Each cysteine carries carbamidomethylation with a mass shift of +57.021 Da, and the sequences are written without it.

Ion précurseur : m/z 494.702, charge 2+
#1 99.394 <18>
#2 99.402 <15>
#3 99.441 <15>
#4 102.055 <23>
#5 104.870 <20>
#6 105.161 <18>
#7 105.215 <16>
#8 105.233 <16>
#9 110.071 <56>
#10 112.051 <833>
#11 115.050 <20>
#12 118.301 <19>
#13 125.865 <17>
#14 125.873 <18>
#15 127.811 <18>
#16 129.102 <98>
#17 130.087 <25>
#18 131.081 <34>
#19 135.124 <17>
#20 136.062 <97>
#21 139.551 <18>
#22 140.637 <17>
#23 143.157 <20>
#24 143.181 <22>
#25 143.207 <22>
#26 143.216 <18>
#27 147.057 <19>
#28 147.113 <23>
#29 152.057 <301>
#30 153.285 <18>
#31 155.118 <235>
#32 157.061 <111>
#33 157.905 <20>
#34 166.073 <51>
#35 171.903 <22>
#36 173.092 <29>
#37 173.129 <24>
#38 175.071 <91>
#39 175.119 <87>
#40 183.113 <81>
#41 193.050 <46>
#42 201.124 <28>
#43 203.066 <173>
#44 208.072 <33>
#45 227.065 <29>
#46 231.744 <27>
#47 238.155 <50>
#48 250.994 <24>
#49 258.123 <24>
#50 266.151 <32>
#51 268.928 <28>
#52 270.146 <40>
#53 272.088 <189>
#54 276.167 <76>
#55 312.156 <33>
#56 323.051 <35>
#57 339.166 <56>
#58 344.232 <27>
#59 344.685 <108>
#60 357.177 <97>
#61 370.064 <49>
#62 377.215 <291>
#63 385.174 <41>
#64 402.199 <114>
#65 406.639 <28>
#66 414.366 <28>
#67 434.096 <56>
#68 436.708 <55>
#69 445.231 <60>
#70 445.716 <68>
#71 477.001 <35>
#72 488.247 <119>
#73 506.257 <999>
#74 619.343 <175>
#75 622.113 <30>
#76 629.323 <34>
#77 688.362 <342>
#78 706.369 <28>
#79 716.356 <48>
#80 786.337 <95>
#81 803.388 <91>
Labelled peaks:
ion	m/z
imm. E	102.055
a2	175.071
y1	175.119
b2	203.066
b3-H3PO4	272.088
y2	276.167
y6-H3PO4++	344.685
b3	370.064
y3	377.215
b4-H3PO4	385.174
y7-H3PO4++	402.199
internal-IETT	445.231
prec-H3PO4++	445.716
y4-H2O	488.247
y4	506.257
y5	619.343
y6-H3PO4	688.362
y6	786.337
y7-H3PO4	803.388
Best hit: SDS(+79.97)IETTR
Confidence: 99%
Modified residues: phosphorylation on S3 | Monoisotopic mass: 987.3910 Da | Explained intensity: 49% | Bond coverage: 6 of 7 | Precursor neutral mass: 987.389 Da | Order not shown by the fragments: S1-D2

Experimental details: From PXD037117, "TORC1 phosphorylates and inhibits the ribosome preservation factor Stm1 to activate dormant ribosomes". The study's record names Saccharomyces cerevisiae and Homo sapiens. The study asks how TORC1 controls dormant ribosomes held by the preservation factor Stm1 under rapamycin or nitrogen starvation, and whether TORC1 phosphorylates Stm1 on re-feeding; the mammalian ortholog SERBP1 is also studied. Sample details: extract: phosphopeptides (Fe(III)-IMAC enrichment). The mass spectrometer used for acquisition was Orbitrap Fusion Lumos.